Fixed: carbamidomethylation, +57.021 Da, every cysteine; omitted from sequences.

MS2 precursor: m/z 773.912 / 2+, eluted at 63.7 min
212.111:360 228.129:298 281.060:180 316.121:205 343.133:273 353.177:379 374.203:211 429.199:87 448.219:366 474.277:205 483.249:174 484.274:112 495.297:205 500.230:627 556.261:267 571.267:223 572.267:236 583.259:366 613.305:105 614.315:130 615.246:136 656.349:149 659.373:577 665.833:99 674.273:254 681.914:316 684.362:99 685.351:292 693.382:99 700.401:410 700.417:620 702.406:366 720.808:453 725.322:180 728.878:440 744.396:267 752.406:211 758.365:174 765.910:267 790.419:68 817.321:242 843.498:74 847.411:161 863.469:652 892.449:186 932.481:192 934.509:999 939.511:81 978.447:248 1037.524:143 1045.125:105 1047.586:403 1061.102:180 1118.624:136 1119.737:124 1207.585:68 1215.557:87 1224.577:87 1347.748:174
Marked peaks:
- y10, 934.51
- y9, 863.47
- b5, 500.23
- y8, 700.42
- y11, 1047.59
- b8, 847.41
- y12, 1118.62
- b6, 613.31
- b7, 684.36
- b4, 429.20
Likeliest peptide: AQ[Deamidated]DLALAYGLGIGGAR
Probability: 80%
Other contenders: none

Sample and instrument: Enzymatic digestion was performed using trypsin.